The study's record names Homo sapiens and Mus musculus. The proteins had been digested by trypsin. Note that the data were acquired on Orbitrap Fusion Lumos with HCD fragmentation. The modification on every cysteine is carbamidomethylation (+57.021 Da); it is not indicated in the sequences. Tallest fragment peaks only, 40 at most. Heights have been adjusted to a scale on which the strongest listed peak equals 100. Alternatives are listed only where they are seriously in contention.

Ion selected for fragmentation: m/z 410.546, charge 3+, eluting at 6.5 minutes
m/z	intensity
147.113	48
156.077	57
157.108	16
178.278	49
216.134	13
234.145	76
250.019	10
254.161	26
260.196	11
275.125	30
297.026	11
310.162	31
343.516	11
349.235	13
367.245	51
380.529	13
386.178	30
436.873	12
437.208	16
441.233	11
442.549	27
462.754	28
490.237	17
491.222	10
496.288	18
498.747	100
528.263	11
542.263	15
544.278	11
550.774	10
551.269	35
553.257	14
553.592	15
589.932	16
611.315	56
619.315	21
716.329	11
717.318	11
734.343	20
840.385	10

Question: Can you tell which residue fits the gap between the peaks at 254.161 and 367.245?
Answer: A residue mass of 113.084, that of leucine or isoleucine (L/I), matches the observed gap of 113.084.

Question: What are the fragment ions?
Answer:
| m/z | ion |
|---|---|
| 147.113 | y1 |
| 234.145 | y2 |
| 619.315 | y6 |
| 310.162 | y6²⁺ |
| 734.343 | y7 |
| 254.161 | b2 |
| 367.245 | b3 |
| 496.288 | b4 |
| 611.315 | b5 |
| 441.233 | b8²⁺ |
| 498.747 | b9²⁺ |
| 542.263 | b10²⁺ |
| 216.134 | y2-H2O |
| 544.278 | y5-H2O |
| 716.329 | y7-H2O |
| 717.318 | y7-NH3 |
| 528.263 | y10-H2O²⁺ |
| 349.235 | b3-H2O |
| 490.237 | b9-NH3²⁺ |
| 386.178 | internal-DGGR |

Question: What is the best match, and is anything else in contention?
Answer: RPLEDGGRDSK
Certainty: very high

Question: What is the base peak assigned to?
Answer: The m/z 498.747 peak is b9²⁺, meaning the first 9 residues (RPLEDGGRD), charge 2+.

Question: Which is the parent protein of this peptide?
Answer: General transcription factor II-I repeat domain-containing protein 1 (GTF2IRD1, Q9UHL9, Homo sapiens), residues 202 to 212.

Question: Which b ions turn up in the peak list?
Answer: b2, b3, b4, b5, b8, b9 and b10.

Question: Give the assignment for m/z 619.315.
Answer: The peak at m/z 619.315 is y6: the last 6 residues (GGRDSK), charge 1+.